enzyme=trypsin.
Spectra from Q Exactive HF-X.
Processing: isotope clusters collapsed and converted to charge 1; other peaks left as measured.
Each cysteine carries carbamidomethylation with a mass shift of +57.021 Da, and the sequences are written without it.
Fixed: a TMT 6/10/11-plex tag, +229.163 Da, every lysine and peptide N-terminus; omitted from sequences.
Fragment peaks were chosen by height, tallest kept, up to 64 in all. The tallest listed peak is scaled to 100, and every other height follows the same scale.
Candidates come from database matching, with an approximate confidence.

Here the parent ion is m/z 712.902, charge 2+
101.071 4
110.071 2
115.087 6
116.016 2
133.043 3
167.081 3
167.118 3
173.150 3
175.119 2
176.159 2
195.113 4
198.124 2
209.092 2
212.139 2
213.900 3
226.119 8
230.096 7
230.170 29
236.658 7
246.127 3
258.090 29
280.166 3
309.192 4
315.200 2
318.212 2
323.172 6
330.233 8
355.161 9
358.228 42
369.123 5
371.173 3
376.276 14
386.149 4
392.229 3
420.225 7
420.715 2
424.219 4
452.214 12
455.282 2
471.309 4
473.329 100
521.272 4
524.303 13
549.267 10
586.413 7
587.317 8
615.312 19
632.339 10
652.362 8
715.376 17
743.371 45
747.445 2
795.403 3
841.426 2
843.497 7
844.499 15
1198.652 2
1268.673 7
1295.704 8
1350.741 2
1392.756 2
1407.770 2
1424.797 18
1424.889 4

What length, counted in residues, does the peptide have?
8 residues.

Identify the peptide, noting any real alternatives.
QLFCSSPK
Match confidence: 0.90

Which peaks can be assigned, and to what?
376.276 is y1; 473.329 is y2; 358.228 is b1; 471.309 is b2; 315.200 is y4-H2O²⁺; 330.233 is a1; 1424.797 is prec; 101.071 is Q immonium; 133.043 is C(cam) immonium; 230.170 is intact tag

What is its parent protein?
Coatomer subunit gamma-2 (COPG2, Q9UBF2), residues 293 to 300 (other genes whose proteins hold it: 1).

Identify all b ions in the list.
b1 and b2.

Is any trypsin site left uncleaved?
No missed sites.

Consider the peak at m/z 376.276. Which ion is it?
The signal at m/z 376.276 is annotated y1: the last residue (K), charge 1+.